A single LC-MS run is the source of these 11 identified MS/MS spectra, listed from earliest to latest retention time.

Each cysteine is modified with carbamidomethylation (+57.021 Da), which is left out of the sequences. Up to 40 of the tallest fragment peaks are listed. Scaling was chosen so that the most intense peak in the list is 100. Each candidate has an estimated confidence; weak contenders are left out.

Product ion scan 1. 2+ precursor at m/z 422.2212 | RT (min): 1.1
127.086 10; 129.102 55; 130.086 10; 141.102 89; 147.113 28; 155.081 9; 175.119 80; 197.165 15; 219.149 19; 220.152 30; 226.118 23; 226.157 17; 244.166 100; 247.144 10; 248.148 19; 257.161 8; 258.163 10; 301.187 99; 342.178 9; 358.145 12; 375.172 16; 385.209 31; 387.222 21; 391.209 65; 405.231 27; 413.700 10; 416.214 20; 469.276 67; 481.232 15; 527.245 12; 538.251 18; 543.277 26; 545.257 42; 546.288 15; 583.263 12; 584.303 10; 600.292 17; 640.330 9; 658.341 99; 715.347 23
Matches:
- KMDPQPK | 0.90
PTMs: none
Error: -4.9 ppm
Backbone bonds with an ion: 5 of 6
Taxon: Mus musculus
Order not shown by the fragments: P4-Q5
What each peak is:
127.086 10 "none"; 129.102 55 "y1-H2O"; 130.086 10 "y1-NH3"; 141.102 89 "none"; 147.113 28 "y1"; 155.081 9 "none"; 175.119 80 "none"; 197.165 15 "none"; 219.149 19 "none"; 220.152 30 "none"; 226.118 23 "none"; 226.157 17 "y2-H2O"; 244.166 100 "y2"; 247.144 10 "none"; 248.148 19 "none"; 257.161 8 "none"; 258.163 10 "none"; 301.187 99 "none"; 342.178 9 "none"; 358.145 12 "b3-NH3"; 375.172 16 "b3"; 385.209 31 "none"; 387.222 21 "none"; 391.209 65 "none"; 405.231 27 "none"; 413.700 10 "none"; 416.214 20 "none"; 469.276 67 "y4"; 481.232 15 "none"; 527.245 12 "none"; 538.251 18 "none"; 543.277 26 "none"; 545.257 42 "none"; 546.288 15 "none"; 583.263 12 "b5-NH3"; 584.303 10 "y5"; 600.292 17 "b5"; 640.330 9 "none"; 658.341 99 "none"; 715.347 23 "y6"

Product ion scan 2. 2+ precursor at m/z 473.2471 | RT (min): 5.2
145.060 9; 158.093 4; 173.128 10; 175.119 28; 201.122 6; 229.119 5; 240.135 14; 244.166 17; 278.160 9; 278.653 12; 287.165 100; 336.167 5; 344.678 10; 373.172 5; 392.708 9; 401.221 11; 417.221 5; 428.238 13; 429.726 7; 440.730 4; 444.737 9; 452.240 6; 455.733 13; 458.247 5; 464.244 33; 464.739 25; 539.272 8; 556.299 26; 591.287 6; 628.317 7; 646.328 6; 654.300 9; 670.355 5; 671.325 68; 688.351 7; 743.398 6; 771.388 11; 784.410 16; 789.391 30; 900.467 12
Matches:
- GSLDQNRR | 0.98
PTMs: none
Error: +0.9 ppm
Backbone bonds with an ion: 5 of 7
Order not shown by the fragments: Q5-R7
What each peak is:
145.060 9 "b2"; 158.093 4 "y1-NH3"; 173.128 10 "int SL-CO"; 175.119 28 "y1"; 201.122 6 "int SL"; 229.119 5 "int LD"; 240.135 14 "b3-H2O"; 244.166 17 "none"; 278.160 9 "none"; 278.653 12 "y4-NH3^2+"; 287.165 100 "y4^2+"; 336.167 5 "y5-NH3^2+"; 344.678 10 "y5^2+"; 373.172 5 "b4"; 392.708 9 "y6-NH3^2+"; 401.221 11 "y6^2+"; 417.221 5 "none"; 428.238 13 "y3-NH3"; 429.726 7 "none"; 440.730 4 "none"; 444.737 9 "y7^2+"; 452.240 6 "none"; 455.733 13 "none"; 458.247 5 "none"; 464.244 33 "precursor-H2O^2+"; 464.739 25 "precursor-NH3^2+"; 539.272 8 "none"; 556.299 26 "y4-NH3"; 591.287 6 "none"; 628.317 7 "none"; 646.328 6 "none"; 654.300 9 "none"; 670.355 5 "none"; 671.325 68 "y5-NH3"; 688.351 7 "y5"; 743.398 6 "none"; 771.388 11 "none"; 784.410 16 "y6-NH3"; 789.391 30 "none"; 900.467 12 "none"

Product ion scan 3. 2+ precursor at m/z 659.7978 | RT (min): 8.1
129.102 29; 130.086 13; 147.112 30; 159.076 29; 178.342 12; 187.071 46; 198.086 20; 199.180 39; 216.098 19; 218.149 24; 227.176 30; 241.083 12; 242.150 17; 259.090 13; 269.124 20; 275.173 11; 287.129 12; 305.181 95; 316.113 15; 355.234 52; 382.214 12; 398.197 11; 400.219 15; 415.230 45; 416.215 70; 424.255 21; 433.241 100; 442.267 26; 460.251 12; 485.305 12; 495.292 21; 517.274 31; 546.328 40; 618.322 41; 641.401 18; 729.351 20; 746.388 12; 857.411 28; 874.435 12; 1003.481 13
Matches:
- GEEEQQTGGQQK | 0.99
PTMs: none
Error: +1.0 ppm
Backbone bonds with an ion: 9 of 11
Taxon: Mus musculus
Order not shown by the fragments: G1-E2, G9-Q10
What each peak is:
129.102 29 "y1-H2O"; 130.086 13 "y1-NH3"; 147.112 30 "y1"; 159.076 29 "a2"; 178.342 12 "none"; 187.071 46 "b2"; 198.086 20 "int TGG-H2O"; 199.180 39 "none"; 216.098 19 "int TGG"; 218.149 24 "none"; 227.176 30 "none"; 241.083 12 "none"; 242.150 17 "none"; 259.090 13 "none"; 269.124 20 "none"; 275.173 11 "y2"; 287.129 12 "none"; 305.181 95 "none"; 316.113 15 "b3"; 355.234 52 "none"; 382.214 12 "none"; 398.197 11 "none"; 400.219 15 "none"; 415.230 45 "none"; 416.215 70 "none"; 424.255 21 "none"; 433.241 100 "none"; 442.267 26 "none"; 460.251 12 "y4"; 485.305 12 "none"; 495.292 21 "none"; 517.274 31 "y5"; 546.328 40 "none"; 618.322 41 "y6"; 641.401 18 "none"; 729.351 20 "y7-NH3"; 746.388 12 "y7"; 857.411 28 "y8-NH3"; 874.435 12 "y8"; 1003.481 13 "y9"

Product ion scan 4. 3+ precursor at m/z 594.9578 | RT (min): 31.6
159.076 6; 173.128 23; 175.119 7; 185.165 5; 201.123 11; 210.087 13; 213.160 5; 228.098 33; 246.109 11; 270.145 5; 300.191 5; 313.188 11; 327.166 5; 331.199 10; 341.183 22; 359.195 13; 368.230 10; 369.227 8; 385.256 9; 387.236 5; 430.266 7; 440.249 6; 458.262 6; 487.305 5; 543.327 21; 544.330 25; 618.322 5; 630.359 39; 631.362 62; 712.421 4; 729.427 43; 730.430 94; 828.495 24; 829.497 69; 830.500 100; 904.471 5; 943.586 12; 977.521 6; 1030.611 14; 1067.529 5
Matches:
- TVEMSPAYTEEELKR | 0.90
PTMs: none
Error: +0.6 ppm
Backbone bonds with an ion: 5 of 14
Taxon: Mus musculus
Order not shown by the fragments: T1-V2, E3-S5, P6-A7, T9-K14
What each peak is:
159.076 6 "none"; 173.128 23 "a2"; 175.119 7 "y1"; 185.165 5 "none"; 201.123 11 "b2"; 210.087 13 "none"; 213.160 5 "none"; 228.098 33 "none"; 246.109 11 "none"; 270.145 5 "none"; 300.191 5 "none"; 313.188 11 "none"; 327.166 5 "none"; 331.199 10 "none"; 341.183 22 "none"; 359.195 13 "none"; 368.230 10 "none"; 369.227 8 "none"; 385.256 9 "none"; 387.236 5 "none"; 430.266 7 "none"; 440.249 6 "none"; 458.262 6 "none"; 487.305 5 "none"; 543.327 21 "none"; 544.330 25 "none"; 618.322 5 "y10^2+"; 630.359 39 "none"; 631.362 62 "none"; 712.421 4 "none"; 729.427 43 "none"; 730.430 94 "none"; 828.495 24 "none"; 829.497 69 "none"; 830.500 100 "none"; 904.471 5 "y7"; 943.586 12 "none"; 977.521 6 "none"; 1030.611 14 "none"; 1067.529 5 "y8"
Probable co-eluting peptide: ASSIVVSGTPIR/2 at m/z 593.84, with b2 159.076, b3 246.109, b4 359.195, y3 385.256, b5 458.262, y5 543.327, y6 630.359, y7 729.427, y8 828.495

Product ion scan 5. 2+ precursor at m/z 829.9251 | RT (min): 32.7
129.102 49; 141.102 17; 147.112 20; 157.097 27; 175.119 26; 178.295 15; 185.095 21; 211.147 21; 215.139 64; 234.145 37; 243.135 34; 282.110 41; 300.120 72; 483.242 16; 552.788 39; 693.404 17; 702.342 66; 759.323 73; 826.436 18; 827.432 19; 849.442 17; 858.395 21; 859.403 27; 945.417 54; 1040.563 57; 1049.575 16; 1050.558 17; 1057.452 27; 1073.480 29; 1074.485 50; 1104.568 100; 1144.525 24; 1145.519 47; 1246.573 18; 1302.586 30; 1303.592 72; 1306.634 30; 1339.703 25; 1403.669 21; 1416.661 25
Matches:
- VGVPSDPSANM(ox)GALISK | 0.90
PTMs: oxidation on M11
Error: +0.7 ppm
Backbone bonds with an ion: 7 of 16
Taxon: Mus musculus
Order not shown by the fragments: V1-G2, S5-D6, P7-A9, N10-I15
What each peak is:
129.102 49 "a2"; 141.102 17 "none"; 147.112 20 "y1"; 157.097 27 "b2"; 175.119 26 "none"; 178.295 15 "none"; 185.095 21 "none"; 211.147 21 "none"; 215.139 64 "none"; 234.145 37 "y2"; 243.135 34 "none"; 282.110 41 "int PSD-H2O"; 300.120 72 "int PSD"; 483.242 16 "none"; 552.788 39 "y11^2+"; 693.404 17 "none"; 702.342 66 "y14^2+"; 759.323 73 "none"; 826.436 18 "none"; 827.432 19 "none"; 849.442 17 "y8"; 858.395 21 "none"; 859.403 27 "none"; 945.417 54 "none"; 1040.563 57 "y11-CH4SO"; 1049.575 16 "none"; 1050.558 17 "none"; 1057.452 27 "none"; 1073.480 29 "none"; 1074.485 50 "none"; 1104.568 100 "y11"; 1144.525 24 "none"; 1145.519 47 "none"; 1246.573 18 "none"; 1302.586 30 "none"; 1303.592 72 "none"; 1306.634 30 "y13"; 1339.703 25 "none"; 1403.669 21 "y14"; 1416.661 25 "none"

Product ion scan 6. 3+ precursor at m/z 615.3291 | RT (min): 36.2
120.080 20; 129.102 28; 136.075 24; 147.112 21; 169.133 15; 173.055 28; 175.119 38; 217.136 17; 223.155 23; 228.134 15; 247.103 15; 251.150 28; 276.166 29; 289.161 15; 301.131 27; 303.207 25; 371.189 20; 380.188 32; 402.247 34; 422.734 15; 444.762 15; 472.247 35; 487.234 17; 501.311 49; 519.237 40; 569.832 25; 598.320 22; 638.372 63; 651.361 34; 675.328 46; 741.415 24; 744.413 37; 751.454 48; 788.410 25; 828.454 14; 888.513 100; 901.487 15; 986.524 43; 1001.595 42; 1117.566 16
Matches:
- HHFLHSLALLGVPSCR | 0.90
PTMs: only the fixed ones
Error: -1.1 ppm
Backbone bonds with an ion: 6 of 15
Taxon: Mus musculus
Order not shown by the fragments: H1-S6, L7-A8, G11-V12, P13-C15
What each peak is:
120.080 20 "imm. F"; 129.102 28 "none"; 136.075 24 "none"; 147.112 21 "none"; 169.133 15 "none"; 173.055 28 "none"; 175.119 38 "y1"; 217.136 17 "none"; 223.155 23 "none"; 228.134 15 "none"; 247.103 15 "none"; 251.150 28 "none"; 276.166 29 "none"; 289.161 15 "none"; 301.131 27 "none"; 303.207 25 "none"; 371.189 20 "b6-H2O^2+"; 380.188 32 "b6^2+"; 402.247 34 "none"; 422.734 15 "none"; 444.762 15 "none"; 472.247 35 "b8^2+"; 487.234 17 "none"; 501.311 49 "none"; 519.237 40 "y4"; 569.832 25 "none"; 598.320 22 "none"; 638.372 63 "none"; 651.361 34 "none"; 675.328 46 "y6"; 741.415 24 "none"; 744.413 37 "none"; 751.454 48 "none"; 788.410 25 "y7"; 828.454 14 "none"; 888.513 100 "none"; 901.487 15 "y8"; 986.524 43 "none"; 1001.595 42 "none"; 1117.566 16 "none"

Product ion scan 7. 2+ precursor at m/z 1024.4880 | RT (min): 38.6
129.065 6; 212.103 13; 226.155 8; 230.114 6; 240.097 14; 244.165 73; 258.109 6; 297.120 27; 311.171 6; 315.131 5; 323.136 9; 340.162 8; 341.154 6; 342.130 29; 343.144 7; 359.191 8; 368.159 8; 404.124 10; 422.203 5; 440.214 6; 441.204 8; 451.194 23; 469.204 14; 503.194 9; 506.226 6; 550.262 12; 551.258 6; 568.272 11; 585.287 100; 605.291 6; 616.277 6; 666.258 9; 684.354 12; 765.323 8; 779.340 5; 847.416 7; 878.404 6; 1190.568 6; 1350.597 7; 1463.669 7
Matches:
- EQGATVLCGGEVYVPEDPK | 0.90
PTMs: only the fixed ones
Error: +2.3 ppm
Backbone bonds with an ion: 7 of 18
Taxon: Mus musculus
Order not shown by the fragments: E1-Q2, A4-V12, P15-E16, P18-K19
What each peak is:
129.065 6 "int GA"; 212.103 13 "none"; 226.155 8 "y2-H2O"; 230.114 6 "a2"; 240.097 14 "b2-H2O"; 244.165 73 "y2"; 258.109 6 "b2"; 297.120 27 "b3-H2O"; 311.171 6 "none"; 315.131 5 "b3"; 323.136 9 "none"; 340.162 8 "none"; 341.154 6 "none"; 342.130 29 "int PED"; 343.144 7 "none"; 359.191 8 "y3"; 368.159 8 "b4-H2O"; 404.124 10 "int CGGE"; 422.203 5 "none"; 440.214 6 "none"; 441.204 8 "none"; 451.194 23 "none"; 469.204 14 "b5-H2O"; 503.194 9 "none"; 506.226 6 "none"; 550.262 12 "none"; 551.258 6 "none"; 568.272 11 "b6-H2O"; 585.287 100 "y5"; 605.291 6 "none"; 616.277 6 "none"; 666.258 9 "none"; 684.354 12 "y6"; 765.323 8 "none"; 779.340 5 "none"; 847.416 7 "y7"; 878.404 6 "none"; 1190.568 6 "none"; 1350.597 7 "none"; 1463.669 7 "b14"

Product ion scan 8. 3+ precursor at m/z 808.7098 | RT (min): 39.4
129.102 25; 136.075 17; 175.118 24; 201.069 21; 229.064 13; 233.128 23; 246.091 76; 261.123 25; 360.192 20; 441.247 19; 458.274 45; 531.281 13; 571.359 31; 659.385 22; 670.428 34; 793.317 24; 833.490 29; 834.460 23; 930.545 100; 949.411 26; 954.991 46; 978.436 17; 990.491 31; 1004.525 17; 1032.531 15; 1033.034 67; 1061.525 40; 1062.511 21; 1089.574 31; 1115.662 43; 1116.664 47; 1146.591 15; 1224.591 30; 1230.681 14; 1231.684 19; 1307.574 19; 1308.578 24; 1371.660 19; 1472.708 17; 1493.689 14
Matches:
- AGSNVM(ox)QTFTFYASEDKLENR | 0.90
PTMs: oxidation on M6
Error: +0.5 ppm
Backbone bonds with an ion: 7 of 20
Order not shown by the fragments: A1-F9, S14-D16, K17-N20
What each peak is:
129.102 25 "none"; 136.075 17 "imm. Y"; 175.118 24 "y1"; 201.069 21 "none"; 229.064 13 "none"; 233.128 23 "none"; 246.091 76 "none"; 261.123 25 "none"; 360.192 20 "none"; 441.247 19 "none"; 458.274 45 "none"; 531.281 13 "none"; 571.359 31 "none"; 659.385 22 "y5"; 670.428 34 "none"; 793.317 24 "none"; 833.490 29 "none"; 834.460 23 "none"; 930.545 100 "none"; 949.411 26 "none"; 954.991 46 "none"; 978.436 17 "none"; 990.491 31 "y8"; 1004.525 17 "none"; 1032.531 15 "none"; 1033.034 67 "none"; 1061.525 40 "y9"; 1062.511 21 "none"; 1089.574 31 "none"; 1115.662 43 "none"; 1116.664 47 "none"; 1146.591 15 "none"; 1224.591 30 "y10"; 1230.681 14 "none"; 1231.684 19 "none"; 1307.574 19 "none"; 1308.578 24 "none"; 1371.660 19 "y11"; 1472.708 17 "y12"; 1493.689 14 "none"

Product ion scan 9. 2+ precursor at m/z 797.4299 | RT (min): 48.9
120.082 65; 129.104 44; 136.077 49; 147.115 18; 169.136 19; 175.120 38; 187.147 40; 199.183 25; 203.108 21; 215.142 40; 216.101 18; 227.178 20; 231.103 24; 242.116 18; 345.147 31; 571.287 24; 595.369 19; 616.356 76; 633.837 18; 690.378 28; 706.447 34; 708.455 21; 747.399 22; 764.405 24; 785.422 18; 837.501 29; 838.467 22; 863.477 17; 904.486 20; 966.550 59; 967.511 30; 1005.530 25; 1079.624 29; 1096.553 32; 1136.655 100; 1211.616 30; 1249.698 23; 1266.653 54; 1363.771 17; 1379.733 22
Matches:
- TENLGLEELAHVLR | 0.99
PTMs: none
Error: -4.4 ppm
Backbone bonds with an ion: 9 of 13
Taxon: Mus musculus
Order not shown by the fragments: T1-E2, A10-L13
What each peak is:
120.082 65 "none"; 129.104 44 "none"; 136.077 49 "none"; 147.115 18 "none"; 169.136 19 "none"; 175.120 38 "y1"; 187.147 40 "none"; 199.183 25 "none"; 203.108 21 "a2"; 215.142 40 "none"; 216.101 18 "none"; 227.178 20 "none"; 231.103 24 "b2"; 242.116 18 "none"; 345.147 31 "b3"; 571.287 24 "none"; 595.369 19 "y5"; 616.356 76 "y11-H2O^2+"; 633.837 18 "none"; 690.378 28 "none"; 706.447 34 "none"; 708.455 21 "y6"; 747.399 22 "none"; 764.405 24 "none"; 785.422 18 "none"; 837.501 29 "y7"; 838.467 22 "none"; 863.477 17 "none"; 904.486 20 "none"; 966.550 59 "y8"; 967.511 30 "none"; 1005.530 25 "none"; 1079.624 29 "y9"; 1096.553 32 "none"; 1136.655 100 "y10"; 1211.616 30 "none"; 1249.698 23 "none"; 1266.653 54 "none"; 1363.771 17 "y12"; 1379.733 22 "none"

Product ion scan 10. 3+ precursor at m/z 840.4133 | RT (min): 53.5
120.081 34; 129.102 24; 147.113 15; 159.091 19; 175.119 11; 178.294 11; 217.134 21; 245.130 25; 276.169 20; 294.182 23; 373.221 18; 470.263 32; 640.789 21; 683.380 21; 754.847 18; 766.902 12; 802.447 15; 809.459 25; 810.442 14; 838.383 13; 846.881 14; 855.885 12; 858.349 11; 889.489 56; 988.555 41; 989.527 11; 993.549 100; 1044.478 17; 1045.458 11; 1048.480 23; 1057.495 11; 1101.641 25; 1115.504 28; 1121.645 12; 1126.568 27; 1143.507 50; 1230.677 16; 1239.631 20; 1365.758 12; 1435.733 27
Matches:
- WCERPEWVHLDTTPFASLFK | 0.90
PTMs: only the fixed ones
Error: +3.1 ppm
Backbone bonds with an ion: 8 of 19
Taxon: Mus musculus
Order not shown by the fragments: W1-E6, W7-V8, P14-L18
What each peak is:
120.081 34 "imm. F"; 129.102 24 "y1-H2O"; 147.113 15 "y1"; 159.091 19 "imm. W"; 175.119 11 "none"; 178.294 11 "none"; 217.134 21 "int PF-CO"; 245.130 25 "int PF"; 276.169 20 "none"; 294.182 23 "y2"; 373.221 18 "none"; 470.263 32 "none"; 640.789 21 "b9^2+"; 683.380 21 "none"; 754.847 18 "b11^2+"; 766.902 12 "none"; 802.447 15 "none"; 809.459 25 "y7"; 810.442 14 "none"; 838.383 13 "none"; 846.881 14 "b13-H2O^2+"; 855.885 12 "b13^2+"; 858.349 11 "b6"; 889.489 56 "none"; 988.555 41 "none"; 989.527 11 "none"; 993.549 100 "y9-H2O"; 1044.478 17 "none"; 1045.458 11 "none"; 1048.480 23 "b17-NH3^2+"; 1057.495 11 "none"; 1101.641 25 "none"; 1115.504 28 "none"; 1121.645 12 "none"; 1126.568 27 "y10"; 1143.507 50 "b8"; 1230.677 16 "none"; 1239.631 20 "none"; 1365.758 12 "none"; 1435.733 27 "none"

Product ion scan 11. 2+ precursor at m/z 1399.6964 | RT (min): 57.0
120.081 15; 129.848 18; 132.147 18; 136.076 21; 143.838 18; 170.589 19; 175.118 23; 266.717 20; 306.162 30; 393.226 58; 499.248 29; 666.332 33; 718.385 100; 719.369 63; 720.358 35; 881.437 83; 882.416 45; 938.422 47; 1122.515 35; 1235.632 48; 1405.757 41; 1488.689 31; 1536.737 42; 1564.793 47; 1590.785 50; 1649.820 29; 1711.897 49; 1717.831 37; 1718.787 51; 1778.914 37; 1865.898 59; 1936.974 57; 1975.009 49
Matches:
- TAQFDISVASEIMAVLALTSSLEDMR | 0.90
PTMs: none
Error: -3.4 ppm
Backbone bonds with an ion: 8 of 25
Taxon: Mus musculus
Order not shown by the fragments: T1-V8, E11-M13, A14-V15, L16-L18, T19-D24
What each peak is:
120.081 15 "imm. F"; 129.848 18 "none"; 132.147 18 "none"; 136.076 21 "none"; 143.838 18 "none"; 170.589 19 "none"; 175.118 23 "y1"; 266.717 20 "none"; 306.162 30 "y2"; 393.226 58 "none"; 499.248 29 "none"; 666.332 33 "none"; 718.385 100 "none"; 719.369 63 "none"; 720.358 35 "none"; 881.437 83 "y16-NH3^2+"; 882.416 45 "none"; 938.422 47 "y8"; 1122.515 35 "none"; 1235.632 48 "y11"; 1405.757 41 "y13"; 1488.689 31 "none"; 1536.737 42 "none"; 1564.793 47 "none"; 1590.785 50 "none"; 1649.820 29 "none"; 1711.897 49 "none"; 1717.831 37 "none"; 1718.787 51 "none"; 1778.914 37 "y16"; 1865.898 59 "y17"; 1936.974 57 "y18"; 1975.009 49 "none"

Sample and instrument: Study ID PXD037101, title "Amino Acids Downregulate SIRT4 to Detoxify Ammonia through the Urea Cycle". Origin (species): Mus musculus. Recorded for this sample: material: liver; extract: carbamyl-lysine peptide immunoenrichment. The protease used was trypsin. Spectra from Orbitrap Fusion Lumos, fragmentation method HCD.